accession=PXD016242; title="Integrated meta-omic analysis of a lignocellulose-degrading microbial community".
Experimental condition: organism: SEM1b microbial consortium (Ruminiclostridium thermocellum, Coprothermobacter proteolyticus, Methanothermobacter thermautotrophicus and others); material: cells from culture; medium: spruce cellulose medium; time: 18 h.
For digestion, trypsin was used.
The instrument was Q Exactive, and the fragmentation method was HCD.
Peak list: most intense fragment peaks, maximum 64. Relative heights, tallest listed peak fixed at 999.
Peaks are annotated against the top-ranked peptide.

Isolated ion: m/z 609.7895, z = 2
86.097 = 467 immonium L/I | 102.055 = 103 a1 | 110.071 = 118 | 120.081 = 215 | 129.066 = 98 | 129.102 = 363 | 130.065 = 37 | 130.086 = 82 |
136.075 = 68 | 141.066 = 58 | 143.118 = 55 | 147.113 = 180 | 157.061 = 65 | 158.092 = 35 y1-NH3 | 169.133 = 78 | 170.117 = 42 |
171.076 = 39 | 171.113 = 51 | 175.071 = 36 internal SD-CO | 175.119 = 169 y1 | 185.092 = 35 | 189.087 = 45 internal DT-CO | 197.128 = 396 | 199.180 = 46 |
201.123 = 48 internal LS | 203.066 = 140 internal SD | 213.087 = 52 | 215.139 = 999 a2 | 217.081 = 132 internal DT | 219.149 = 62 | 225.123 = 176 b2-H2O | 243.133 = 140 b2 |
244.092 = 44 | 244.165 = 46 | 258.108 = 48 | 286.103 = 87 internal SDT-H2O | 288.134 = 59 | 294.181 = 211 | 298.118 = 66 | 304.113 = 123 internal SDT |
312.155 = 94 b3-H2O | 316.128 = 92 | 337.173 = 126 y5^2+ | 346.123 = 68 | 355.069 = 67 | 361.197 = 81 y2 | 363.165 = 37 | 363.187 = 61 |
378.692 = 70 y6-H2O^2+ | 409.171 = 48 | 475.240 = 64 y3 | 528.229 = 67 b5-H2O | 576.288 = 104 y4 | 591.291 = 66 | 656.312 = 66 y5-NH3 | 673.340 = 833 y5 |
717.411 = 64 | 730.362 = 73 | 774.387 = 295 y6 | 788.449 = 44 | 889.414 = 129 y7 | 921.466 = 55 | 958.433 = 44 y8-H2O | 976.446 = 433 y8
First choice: ELSDTPTNWR
Reliability: firm, 99%
Modified residues: none
Monoisotopic mass: 1217.5677 Da
Error: -2.6 ppm
Matched intensity: 61%
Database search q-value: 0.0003
Taxon: Acetivibrio thermocellus
Residues whose order the peaks leave open: E1-L2
Another precursor seems to contribute: AGDDAAGLAISEK (2+), giving b2 129.066, y1 147.113, b3 244.092, y3 363.187, y7 717.411, y8 788.449